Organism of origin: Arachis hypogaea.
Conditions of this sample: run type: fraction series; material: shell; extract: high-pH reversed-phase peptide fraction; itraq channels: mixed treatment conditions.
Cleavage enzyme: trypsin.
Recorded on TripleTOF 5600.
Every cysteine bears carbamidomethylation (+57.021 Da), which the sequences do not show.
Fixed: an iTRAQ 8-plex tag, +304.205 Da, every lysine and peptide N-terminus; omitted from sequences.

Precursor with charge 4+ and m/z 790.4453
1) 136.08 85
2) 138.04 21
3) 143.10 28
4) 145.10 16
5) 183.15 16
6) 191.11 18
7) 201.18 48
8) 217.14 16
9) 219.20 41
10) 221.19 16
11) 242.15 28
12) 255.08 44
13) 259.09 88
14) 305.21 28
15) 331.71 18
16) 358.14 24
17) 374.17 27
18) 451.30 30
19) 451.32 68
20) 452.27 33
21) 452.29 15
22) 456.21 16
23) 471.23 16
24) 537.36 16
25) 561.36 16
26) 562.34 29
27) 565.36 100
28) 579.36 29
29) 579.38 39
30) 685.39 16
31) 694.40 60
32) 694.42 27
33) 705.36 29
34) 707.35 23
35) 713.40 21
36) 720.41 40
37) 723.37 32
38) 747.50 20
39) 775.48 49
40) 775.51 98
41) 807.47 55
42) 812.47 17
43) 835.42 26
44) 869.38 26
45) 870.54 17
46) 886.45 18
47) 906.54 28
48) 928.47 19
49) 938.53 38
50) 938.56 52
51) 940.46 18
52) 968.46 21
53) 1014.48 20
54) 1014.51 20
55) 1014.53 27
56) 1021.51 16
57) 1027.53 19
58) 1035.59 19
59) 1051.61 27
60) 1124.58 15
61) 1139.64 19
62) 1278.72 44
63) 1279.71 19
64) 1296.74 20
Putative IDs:
- FLPIYLSTGILQNDPFEVLDQK [99%]
Modified residues: only the fixed ones; Theoretical neutral mass: 3157.7525 Da; Cleavages seen: 12 of 21; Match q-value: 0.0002; Precursor neutral mass: 3157.752 Da; Stretches of unproven order: P3-I4, L6-G9, I10-D14, P15-F16
Peak labels: 451.32 = y1; 579.38 = y2; 694.40 = y3; 807.47 = y4; 906.54 = y5; 1035.59 = y6; 1279.71 = y8; 452.29 = b1; 565.36 = b2; 775.51 = b4; 938.56 = b5; 1296.74 = b9; 562.34 = y2-NH3; 1278.72 = b9-H2O; 537.36 = a2; 747.50 = a4; 374.17 = int. PFE; 136.08 = imm(Y); 305.21 = intact tag